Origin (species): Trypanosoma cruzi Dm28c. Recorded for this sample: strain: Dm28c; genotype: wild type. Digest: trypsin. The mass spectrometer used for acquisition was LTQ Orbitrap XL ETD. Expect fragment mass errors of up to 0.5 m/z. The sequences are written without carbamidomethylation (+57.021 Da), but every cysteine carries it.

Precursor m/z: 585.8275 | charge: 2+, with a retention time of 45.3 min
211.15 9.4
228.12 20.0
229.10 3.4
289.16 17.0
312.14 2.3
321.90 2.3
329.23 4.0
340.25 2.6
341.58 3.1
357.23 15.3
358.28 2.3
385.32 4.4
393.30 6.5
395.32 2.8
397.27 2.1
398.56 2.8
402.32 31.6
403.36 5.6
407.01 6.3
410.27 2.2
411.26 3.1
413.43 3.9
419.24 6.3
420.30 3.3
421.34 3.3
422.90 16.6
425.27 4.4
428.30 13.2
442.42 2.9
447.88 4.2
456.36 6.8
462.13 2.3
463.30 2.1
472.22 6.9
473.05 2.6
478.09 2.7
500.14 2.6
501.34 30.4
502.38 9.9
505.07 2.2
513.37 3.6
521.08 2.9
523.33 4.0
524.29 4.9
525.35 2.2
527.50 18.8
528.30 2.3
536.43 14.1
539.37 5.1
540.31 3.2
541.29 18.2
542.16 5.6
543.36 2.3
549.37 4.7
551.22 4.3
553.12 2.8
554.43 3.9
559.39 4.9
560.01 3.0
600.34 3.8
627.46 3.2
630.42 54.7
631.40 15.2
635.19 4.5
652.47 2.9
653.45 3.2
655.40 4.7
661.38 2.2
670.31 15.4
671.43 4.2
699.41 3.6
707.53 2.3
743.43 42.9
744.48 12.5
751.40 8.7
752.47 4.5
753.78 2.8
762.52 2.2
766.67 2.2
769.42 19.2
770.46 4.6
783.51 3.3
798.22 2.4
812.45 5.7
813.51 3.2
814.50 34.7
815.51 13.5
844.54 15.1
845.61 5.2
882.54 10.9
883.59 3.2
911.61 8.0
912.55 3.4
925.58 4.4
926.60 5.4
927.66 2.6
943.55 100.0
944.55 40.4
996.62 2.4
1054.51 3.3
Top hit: VQEALEVLNR - confident
PTMs: none
Calculated monoisotopic mass: 1169.6404 Da
Share of listed intensity explained: 71%
Bonds covered: 9 of 9
Source protein: Polyadenylate-binding protein (TCDM_00069, V5DUJ1)
Protein positions: 537-546
Neutral mass: 1169.640 Da
Order not fixed by the main ion series: none
Annotation: 289.16 = y2, 402.32 = y3, 501.34 = y4, 630.42 = y5, 743.43 = y6, 814.50 = y7, 943.55 = y8, 536.43 = y9²⁺, 228.12 = b2, 357.23 = b3, 428.30 = b4, 541.29 = b5, 670.31 = b6, 769.42 = b7, 882.54 = b8, 996.62 = b9, 925.58 = y8-H2O, 527.50 = y9-H2O²⁺, 211.15 = b2-NH3, 340.25 = b3-NH3, 410.27 = b4-H2O, 411.26 = b4-NH3, 523.33 = b5-H2O, 524.29 = b5-NH3, 751.40 = b7-H2O, 329.23 = a3, 358.28 = b3 M+1, 403.36 = y3 M+1, 502.38 = y4 M+1, 525.35 = b5-NH3 M+1, 542.16 = b5 M+1, 631.40 = y5 M+1, 671.43 = b6 M+1, 744.48 = y6 M+1, 770.46 = b7 M+1, 815.51 = y7 M+1, 883.59 = b8 M+1, 944.55 = y8 M+1